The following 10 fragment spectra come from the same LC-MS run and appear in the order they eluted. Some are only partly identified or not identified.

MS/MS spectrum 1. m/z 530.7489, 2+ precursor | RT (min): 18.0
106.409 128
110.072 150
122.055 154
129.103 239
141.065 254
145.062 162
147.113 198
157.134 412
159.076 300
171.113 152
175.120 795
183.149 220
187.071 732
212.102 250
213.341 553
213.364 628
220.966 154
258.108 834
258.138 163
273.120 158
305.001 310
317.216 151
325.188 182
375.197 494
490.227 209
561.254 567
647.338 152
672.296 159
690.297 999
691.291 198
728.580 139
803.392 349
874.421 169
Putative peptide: ADALQ[+0.9840]ADAER
Estimated confidence: 99%
Next best: none in contention
From protein: Cell wall synthesis protein Wag31 (wag31, P9WMU1)
Annotation: 690.297 = y6 | 258.108 = b3 | 175.120 = y1 | 187.071 = b2 | 561.254 = y5 | 375.197 = y3 | 803.392 = y7 | 159.076 = a2 | 490.227 = y4 | 874.421 = y8 | 672.296 = y6-H2O

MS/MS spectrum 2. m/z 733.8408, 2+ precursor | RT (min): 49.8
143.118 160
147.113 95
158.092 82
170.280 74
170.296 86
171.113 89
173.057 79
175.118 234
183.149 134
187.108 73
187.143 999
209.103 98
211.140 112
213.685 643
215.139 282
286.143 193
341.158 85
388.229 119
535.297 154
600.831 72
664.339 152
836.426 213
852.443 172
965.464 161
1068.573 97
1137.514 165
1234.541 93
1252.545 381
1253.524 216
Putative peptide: TLDGDQ[+0.9840]TAEFGGVR
Estimated confidence: 99%
Next best: none in contention
From protein: Protein Rv2204c (Rv2204c, P9WMN5)
Annotation: 187.143 = a2 | 1252.545 = y12 | 215.139 = b2 | 175.118 = y1 | 836.426 = y8 | 1137.514 = y11 | 965.464 = y9 | 535.297 = y5 | 664.339 = y6 | 388.229 = y4 | 1234.541 = y12-H2O | 158.092 = y1-NH3 | 173.057 = int(DG)

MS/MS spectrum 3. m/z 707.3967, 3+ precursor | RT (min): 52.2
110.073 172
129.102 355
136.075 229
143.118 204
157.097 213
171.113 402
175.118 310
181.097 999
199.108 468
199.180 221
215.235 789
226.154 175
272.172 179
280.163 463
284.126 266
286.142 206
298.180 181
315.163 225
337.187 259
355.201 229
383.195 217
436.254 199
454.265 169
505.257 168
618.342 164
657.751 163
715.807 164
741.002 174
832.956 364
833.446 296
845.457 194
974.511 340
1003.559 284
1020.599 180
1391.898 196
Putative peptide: GVPTVPGEVYVPGEPVRLPR at M+2
Estimated confidence: 90%
Next best: none in contention
From protein: Cycloserine biosynthesis protein DcsG (dcsG, A0A045IYI1)
Annotation: 832.956 = y15^2+ | 129.102 = a2 | 175.118 = y1 | 1003.559 = y9-NH3 | 284.126 = int(PGE) | 337.187 = b4-H2O | 355.201 = b4 | 136.075 = imm. Y | 383.195 = int(VPGE) | 157.097 = b2 | 286.142 = int(GEV) | 436.254 = b5-H2O | 1020.599 = y9 | 272.172 = y2 | 226.154 = a3 | 454.265 = b5

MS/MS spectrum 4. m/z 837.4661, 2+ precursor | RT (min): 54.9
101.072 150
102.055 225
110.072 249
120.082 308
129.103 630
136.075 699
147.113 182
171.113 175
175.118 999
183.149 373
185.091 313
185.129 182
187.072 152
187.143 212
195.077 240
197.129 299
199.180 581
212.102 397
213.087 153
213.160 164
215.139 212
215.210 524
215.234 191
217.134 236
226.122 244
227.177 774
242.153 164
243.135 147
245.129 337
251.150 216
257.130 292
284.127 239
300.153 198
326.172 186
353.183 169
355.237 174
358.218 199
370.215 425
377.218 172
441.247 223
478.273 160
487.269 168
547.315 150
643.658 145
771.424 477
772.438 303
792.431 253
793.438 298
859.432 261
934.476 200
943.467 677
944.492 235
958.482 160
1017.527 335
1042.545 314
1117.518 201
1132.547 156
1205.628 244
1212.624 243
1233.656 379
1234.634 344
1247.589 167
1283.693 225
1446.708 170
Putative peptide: LLYAGLVGDHQLFAR at M+1
Estimated confidence: 55%
Next best: none in contention
Annotation: 175.118 = y1 | 227.177 = b2 | 136.075 = imm. Y | 943.467 = y8 | 199.180 = a2 | 771.424 = y6 | 1042.545 = y9 | 120.082 = imm. F | 110.072 = imm. H | 1283.693 = y12 | 101.072 = imm. Q

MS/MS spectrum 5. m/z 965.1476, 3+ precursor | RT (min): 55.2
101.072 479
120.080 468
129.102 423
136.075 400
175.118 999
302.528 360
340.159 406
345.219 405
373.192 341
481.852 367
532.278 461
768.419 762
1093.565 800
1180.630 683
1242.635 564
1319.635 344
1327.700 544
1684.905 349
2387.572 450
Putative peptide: FPQPNQPDQLATVEFSPIDHVTAGQR at M+1
Estimated confidence: 90%
Next best: none in contention
From protein: Uncharacterized protein Rv3127 (Rv3127, P9WL07)
Annotation: 175.118 = y1 | 1093.565 = y10 | 768.419 = y7 | 1180.630 = y11 | 1327.700 = y12 | 101.072 = imm. Q | 120.080 = imm. F | 532.278 = y5 | 1319.635 = b12-H2O | 373.192 = b3

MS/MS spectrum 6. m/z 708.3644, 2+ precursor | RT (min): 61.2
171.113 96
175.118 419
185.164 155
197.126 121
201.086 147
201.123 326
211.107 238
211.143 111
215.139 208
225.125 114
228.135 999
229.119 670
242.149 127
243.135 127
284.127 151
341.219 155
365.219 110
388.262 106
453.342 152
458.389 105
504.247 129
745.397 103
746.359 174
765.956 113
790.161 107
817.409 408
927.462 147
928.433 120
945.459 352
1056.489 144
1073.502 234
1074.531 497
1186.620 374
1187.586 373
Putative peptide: LNLPAGWSYHTR at M+1
Estimated confidence: 30%
Next best: none in contention
Annotation: 228.135 = b2 | 1074.531 = y9 | 175.118 = y1 | 1187.586 = y10 | 211.107 = b2-NH3 | 341.219 = b3 | 1056.489 = y9-H2O

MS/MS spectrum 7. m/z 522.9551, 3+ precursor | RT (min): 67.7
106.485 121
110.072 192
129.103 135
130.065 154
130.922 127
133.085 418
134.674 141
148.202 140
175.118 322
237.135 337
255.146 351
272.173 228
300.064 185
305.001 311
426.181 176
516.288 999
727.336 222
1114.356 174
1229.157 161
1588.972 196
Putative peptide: VHFDLDPLLPFPR at M+1
Estimated confidence: 90%
Next best: none in contention
From protein: Probable cation-transporting ATPase I (ctpI, P9WPS5)
Annotation: 516.288 = y4 | 255.146 = y2-NH3 | 237.135 = b2 | 175.118 = y1 | 272.173 = y2 | 727.336 = b6 | 110.072 = imm. H

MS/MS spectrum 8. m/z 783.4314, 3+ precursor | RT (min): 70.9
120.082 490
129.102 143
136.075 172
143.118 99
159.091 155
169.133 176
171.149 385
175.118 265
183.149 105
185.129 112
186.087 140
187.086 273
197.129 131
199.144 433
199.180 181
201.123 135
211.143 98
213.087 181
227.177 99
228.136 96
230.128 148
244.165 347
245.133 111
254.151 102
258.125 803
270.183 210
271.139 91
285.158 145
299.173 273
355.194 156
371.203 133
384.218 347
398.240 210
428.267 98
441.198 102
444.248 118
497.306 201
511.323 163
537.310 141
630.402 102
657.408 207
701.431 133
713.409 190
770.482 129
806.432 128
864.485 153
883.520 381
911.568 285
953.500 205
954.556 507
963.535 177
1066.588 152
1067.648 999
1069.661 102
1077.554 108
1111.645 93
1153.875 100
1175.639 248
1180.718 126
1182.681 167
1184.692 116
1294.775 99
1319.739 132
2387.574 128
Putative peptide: AWIAQAVTWHDPTVLGVALAAR at M+2
Estimated confidence: 90%
Next best: none in contention
From protein: ESX-3 secretion system protein EccC3 (eccC3, P9WNA9)
Annotation: 1067.648 = y11 | 258.125 = b2 | 299.173 = int(QAV) | 175.118 = y1 | 657.408 = y7 | 1182.681 = y12 | 159.091 = imm. W | 230.128 = a2 | 371.203 = b3 | 1319.739 = y13 | 770.482 = y8 | 271.139 = int(AQA)

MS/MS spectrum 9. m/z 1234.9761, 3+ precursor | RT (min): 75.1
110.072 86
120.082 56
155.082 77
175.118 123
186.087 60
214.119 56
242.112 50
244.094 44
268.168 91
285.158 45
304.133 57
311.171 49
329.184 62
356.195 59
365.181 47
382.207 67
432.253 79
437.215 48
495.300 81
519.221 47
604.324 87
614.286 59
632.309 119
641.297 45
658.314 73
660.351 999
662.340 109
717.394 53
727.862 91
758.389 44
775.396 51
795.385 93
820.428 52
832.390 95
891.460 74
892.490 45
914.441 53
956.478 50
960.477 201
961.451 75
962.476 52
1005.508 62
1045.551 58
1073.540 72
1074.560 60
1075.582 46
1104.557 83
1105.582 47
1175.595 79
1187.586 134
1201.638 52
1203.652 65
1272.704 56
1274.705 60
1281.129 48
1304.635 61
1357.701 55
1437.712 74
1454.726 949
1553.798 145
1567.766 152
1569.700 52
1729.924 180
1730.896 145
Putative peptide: AMTSAGLIDIAPHQISSVAANVVPGLNLGAGDPMSGLR at M+2
Estimated confidence: 90%
Next best: none in contention
From protein: Isoniazid-induced protein IniB (iniB, P9WJ97)
Annotation: 660.351 = y6 | 1454.726 = y15 | 1553.798 = y16 | 1187.586 = y12 | 175.118 = y1 | 632.309 = b7 | 832.390 = y8 | 727.862 = y15^2+ | 110.072 = imm. H | 432.253 = y4 | 155.082 = int(PG) | 1437.712 = y15-NH3 | 1073.540 = y11 | 382.207 = int(PGLN) | 329.184 = int(QIS) | 1074.560 = b22^2+ | 186.087 = int(AN) | 614.286 = b7-H2O | 304.133 = b3 | 214.119 = int(NV) | 1357.701 = y14 | 311.171 = int(QIS-H2O) | 519.221 = b6 | 244.094 = int(AGD)

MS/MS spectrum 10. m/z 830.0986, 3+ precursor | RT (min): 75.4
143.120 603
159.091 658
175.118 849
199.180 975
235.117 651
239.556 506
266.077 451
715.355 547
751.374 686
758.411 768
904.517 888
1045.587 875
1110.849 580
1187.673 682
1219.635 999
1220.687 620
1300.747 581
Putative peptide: HPAFAVGAFQELGGSNPSVLAYVR at M+1
Estimated confidence: 60%
Next best: none in contention
Annotation: 1219.635 = y12 | 904.517 = y8 | 175.118 = y1 | 235.117 = b2

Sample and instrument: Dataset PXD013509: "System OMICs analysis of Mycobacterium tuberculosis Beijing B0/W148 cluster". The sample analysed here came from Mycobacterium tuberculosis. Sample details: material: cells; medium: Middlebrook 7H9 with OADC; extract: whole-cell lysate, in-gel trypsin digest. Enzyme used for proteolysis: trypsin. Instrument of acquisition: Q Exactive.